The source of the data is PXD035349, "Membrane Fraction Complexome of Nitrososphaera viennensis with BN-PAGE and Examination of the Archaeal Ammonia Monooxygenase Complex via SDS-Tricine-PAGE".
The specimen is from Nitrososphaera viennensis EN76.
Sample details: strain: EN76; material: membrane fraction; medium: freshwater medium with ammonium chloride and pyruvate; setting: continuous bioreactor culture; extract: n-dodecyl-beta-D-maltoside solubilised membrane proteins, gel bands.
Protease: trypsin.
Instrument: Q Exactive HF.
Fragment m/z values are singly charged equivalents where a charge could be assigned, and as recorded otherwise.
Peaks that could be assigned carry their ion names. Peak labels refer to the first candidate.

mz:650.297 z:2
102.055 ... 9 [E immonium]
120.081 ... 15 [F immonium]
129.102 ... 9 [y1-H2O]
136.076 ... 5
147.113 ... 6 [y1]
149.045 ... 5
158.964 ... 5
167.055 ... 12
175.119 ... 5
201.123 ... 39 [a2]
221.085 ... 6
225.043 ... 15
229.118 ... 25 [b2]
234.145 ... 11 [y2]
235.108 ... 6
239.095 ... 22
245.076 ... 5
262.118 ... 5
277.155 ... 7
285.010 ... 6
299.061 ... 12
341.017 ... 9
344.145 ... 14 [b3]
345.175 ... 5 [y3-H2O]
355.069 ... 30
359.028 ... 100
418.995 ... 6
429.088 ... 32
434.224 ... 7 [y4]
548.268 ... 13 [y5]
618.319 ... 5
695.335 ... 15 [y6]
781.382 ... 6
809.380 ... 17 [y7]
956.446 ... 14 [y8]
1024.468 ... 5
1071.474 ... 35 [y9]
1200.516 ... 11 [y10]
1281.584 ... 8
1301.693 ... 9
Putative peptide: VEDFNFNAESK - 99%
Protein match: Peptidase (NVIE_000010, A0A060HLW8)
Position in protein: 216-226
Precursor neutral mass: 1298.579 Da
Order not fixed by the main ion series: A8-E9